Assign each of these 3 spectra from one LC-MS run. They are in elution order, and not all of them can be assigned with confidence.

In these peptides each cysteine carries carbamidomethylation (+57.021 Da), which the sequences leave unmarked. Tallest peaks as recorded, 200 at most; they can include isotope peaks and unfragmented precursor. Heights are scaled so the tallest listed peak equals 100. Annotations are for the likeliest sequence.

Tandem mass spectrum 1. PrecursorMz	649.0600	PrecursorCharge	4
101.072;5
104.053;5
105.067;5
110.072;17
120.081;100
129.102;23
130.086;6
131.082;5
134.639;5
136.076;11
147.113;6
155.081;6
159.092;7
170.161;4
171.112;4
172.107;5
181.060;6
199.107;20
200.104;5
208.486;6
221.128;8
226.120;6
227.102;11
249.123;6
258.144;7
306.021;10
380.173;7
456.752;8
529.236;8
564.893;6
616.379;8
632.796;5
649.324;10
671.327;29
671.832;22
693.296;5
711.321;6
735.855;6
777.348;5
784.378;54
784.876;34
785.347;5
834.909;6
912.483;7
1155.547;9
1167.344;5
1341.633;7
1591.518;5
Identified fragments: 147.11 (y1 +K), 912.48 (y7), 456.75 (y7++), 1341.63 (y11), 671.33 (y11++), 735.86 (y12++ +E), 784.38 (y13++ +P), 834.91 (y14++ +T), 200.10 (b2 +QA), 529.24 (b5 +SQN), 777.35 (b7 +FT), 129.10 (y1-H2O), 130.09 (y1-NH3), 258.14 (y2-H2O), 101.07 (a1), 172.11 (a2), 171.11 (TP-CO internal), 199.11 (TP internal), 221.13 (FT-CO internal), 227.10 (PE internal), 249.12 (FT internal), 110.07 (imm H), 120.08 (imm F), 159.09 (imm W), 671.83 (y11++ iso1), 784.88 (y13++ iso1)
Match: QASQNFTFTPEWGADLRTEHEK isolated at M+1
Confidence in the match: 90%
Chemical formula: C114H166N32O38
Intensity explained: 75%
From protein: Asparaginyl-tRNA synthetase (NARS2, Q96I59)

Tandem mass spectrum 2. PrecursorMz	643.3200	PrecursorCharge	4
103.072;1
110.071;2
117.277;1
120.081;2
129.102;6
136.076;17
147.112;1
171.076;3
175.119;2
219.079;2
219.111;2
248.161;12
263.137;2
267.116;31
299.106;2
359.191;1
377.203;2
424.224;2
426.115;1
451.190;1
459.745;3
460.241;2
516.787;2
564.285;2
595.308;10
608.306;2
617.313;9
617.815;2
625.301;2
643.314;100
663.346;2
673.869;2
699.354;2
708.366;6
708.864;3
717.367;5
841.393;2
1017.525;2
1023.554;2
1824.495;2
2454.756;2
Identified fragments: 175.12 (y1 +R), 451.19 (y3 +EM(+15.99)), 564.29 (y4 +I), 841.39 (y6 +NY), 424.22 (b7++), 459.75 (b8++ +A), 617.31 (b11++ +ISD), 673.87 (b12++ +L), 717.37 (b13++ +S), 663.35 (y5-CH4SO), 608.31 (b11-H2O++), 708.37 (b13-H2O++), 110.07 (imm H), 136.08 (imm Y), 617.82 (b11++ iso1), 708.86 (b13-H2O++ iso1)
Match: LRIPDDHAISDLSMYNYIEM(+15.99)R isolated at M+2
Confidence in the match: 90%
Chemical formula: C111H174N30O36S2
Intensity explained: 24%
From protein: Kynurenine 3-monooxygenase (KMO, O15229)

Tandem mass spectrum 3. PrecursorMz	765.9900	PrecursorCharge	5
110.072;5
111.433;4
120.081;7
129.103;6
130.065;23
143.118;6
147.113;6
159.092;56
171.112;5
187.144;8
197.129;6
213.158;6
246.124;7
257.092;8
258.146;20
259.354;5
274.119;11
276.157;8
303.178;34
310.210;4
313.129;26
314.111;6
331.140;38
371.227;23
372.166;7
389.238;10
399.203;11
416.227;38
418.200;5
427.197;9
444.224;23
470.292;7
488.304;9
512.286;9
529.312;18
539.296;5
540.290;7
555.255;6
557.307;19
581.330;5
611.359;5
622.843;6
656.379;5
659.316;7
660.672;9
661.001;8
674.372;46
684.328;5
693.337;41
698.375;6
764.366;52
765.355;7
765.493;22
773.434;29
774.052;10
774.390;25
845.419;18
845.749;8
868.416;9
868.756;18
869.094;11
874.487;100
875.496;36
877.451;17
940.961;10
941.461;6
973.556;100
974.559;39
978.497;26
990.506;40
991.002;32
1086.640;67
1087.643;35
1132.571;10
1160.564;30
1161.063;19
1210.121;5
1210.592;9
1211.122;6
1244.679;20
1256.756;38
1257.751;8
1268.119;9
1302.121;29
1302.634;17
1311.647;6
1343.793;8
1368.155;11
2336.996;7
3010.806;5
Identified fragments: 303.18 (y2 +QR), 418.20 (y3 +D), 693.34 (y5 +FQ), 764.37 (y6 +A), 877.45 (y7 +L), 978.50 (y8 +T), 372.17 (b3 +YAH), 940.96 (b17++), 990.51 (b18++ +V), 660.67 (b18+++), 1160.56 (b21++ +PWG), 774.05 (b21+++), 1210.12 (b22++ +V), 845.42 (b23+++ +D), 1302.12 (b24-H2O++), 555.26 (PWGVD internal), 110.07 (imm H), 120.08 (imm F), 159.09 (imm W), 661.00 (b18+++ iso1), 774.39 (b21+++ iso1), 845.75 (b23+++ iso1), 941.46 (b17++ iso1), 991.00 (b18++ iso1), 1161.06 (b21++ iso1), 1302.63 (b24-H2O++ iso1)
Match: YAHLSARPADEIAVDRDVPWGVDSLITLAFQDQR isolated at M+1
Confidence in the match: 25%

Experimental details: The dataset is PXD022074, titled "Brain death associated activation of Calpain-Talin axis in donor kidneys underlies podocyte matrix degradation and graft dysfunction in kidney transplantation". The biological material was derived from Homo sapiens. Conditions of this sample: run type: fraction series; material: kidney cortex biopsy, pooled; fraction: gel slice 13. Digested with trypsin. The peptides were measured on Q Exactive HF.